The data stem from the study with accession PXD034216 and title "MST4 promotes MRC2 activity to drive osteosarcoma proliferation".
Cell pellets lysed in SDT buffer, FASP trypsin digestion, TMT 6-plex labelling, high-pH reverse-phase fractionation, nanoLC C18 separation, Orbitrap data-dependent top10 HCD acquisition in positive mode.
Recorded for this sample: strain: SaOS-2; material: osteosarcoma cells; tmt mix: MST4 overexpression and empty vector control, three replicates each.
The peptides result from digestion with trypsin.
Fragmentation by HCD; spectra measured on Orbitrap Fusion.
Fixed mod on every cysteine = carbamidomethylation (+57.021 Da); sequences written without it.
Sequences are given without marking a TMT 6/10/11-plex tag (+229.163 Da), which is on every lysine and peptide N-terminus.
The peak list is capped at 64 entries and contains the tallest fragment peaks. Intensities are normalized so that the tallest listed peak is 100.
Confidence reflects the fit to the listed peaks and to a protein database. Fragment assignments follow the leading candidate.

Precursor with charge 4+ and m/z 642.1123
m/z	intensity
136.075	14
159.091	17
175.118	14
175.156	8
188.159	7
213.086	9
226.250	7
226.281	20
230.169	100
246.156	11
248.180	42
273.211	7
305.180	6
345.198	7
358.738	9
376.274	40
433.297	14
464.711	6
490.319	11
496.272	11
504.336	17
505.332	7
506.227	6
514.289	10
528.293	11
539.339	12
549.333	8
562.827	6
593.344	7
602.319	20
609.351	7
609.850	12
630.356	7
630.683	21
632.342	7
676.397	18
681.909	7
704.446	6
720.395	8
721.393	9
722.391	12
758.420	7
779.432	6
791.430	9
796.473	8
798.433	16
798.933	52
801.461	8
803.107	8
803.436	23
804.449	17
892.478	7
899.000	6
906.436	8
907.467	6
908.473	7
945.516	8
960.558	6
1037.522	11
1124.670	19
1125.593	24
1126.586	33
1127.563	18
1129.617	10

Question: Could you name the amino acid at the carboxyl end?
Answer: Lysine (K).

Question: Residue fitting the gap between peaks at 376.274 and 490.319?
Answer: Subtraction gives 114.045, which matches the residue mass of asparagine (N) (114.043).

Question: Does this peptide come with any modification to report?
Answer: No reportable modification.

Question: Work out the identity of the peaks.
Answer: 376.274: y1 +K | 490.319: y2 +N | 676.397: y3 +W | 791.430: y4 +D | 892.478: y5 +T | 681.909: y7^2+ +KL | 358.738: b2^2+ +KE | 602.319: b6^2+ | 945.516: b10^2+ | 630.683: b10^3+ | 159.091: imm. W | 230.169: cleaved tag

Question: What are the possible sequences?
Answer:
  KENEEDKLTDWNK, high

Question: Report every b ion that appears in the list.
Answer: b2, b6 and b10.

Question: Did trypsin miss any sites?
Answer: 2 missed: after K1 and K7.

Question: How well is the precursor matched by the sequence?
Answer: Calc. m/z 642.1137, error -2.2 ppm.

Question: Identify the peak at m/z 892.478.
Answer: The ion y5 gives the peak at m/z 892.478; it corresponds to the last 5 residues (TDWNK), charge 1+.